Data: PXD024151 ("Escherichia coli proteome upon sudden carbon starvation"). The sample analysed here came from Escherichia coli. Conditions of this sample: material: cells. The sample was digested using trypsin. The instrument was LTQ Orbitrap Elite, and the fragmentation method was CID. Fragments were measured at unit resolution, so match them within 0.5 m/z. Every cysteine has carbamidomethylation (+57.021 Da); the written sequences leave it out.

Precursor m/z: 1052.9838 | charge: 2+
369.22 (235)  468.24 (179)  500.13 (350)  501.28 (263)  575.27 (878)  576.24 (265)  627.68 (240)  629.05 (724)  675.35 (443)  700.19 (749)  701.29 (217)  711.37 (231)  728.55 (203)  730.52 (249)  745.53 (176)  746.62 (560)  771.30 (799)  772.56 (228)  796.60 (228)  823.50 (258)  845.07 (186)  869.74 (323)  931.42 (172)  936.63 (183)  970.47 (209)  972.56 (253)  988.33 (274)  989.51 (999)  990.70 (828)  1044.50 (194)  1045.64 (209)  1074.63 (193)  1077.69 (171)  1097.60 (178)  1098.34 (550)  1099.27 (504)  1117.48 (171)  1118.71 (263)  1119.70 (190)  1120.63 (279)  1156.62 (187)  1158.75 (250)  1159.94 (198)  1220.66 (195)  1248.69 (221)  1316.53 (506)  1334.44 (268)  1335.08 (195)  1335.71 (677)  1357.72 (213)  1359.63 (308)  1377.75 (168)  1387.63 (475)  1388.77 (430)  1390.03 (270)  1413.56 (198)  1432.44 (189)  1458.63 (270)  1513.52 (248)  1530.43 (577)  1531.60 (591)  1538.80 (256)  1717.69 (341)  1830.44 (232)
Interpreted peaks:
* 575.27 = y4
* 745.53 = y6
* 989.51 = y8
* 369.22 = b3
* 500.13 = b4
* 629.05 = b5
* 700.19 = b6
* 771.30 = b7
* 972.56 = y8-NH3
* 1458.63 = y13-H2O
* 1098.34 = b10-H2O
* 1413.56 = b13-H2O
* 1513.52 = b14-NH3
* 576.24 = y4+i
* 701.29 = b6+i
Ranking:
1. (-17.03)-QQEMEAADTEPFAVWLEK (0.99)
PTMs: cyclisation to pyroglutamate on the N-terminus | Chemical formula: C94H137N21O32S | Theoretical neutral mass: 2103.9459 Da | Share of listed intensity explained: 32% | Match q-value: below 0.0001 | Protein match: Glutamate--cysteine ligase (gshA, Q8X900) | Protein positions: 499-516 | Organism: Escherichia coli | Precursor neutral mass: 2103.953 Da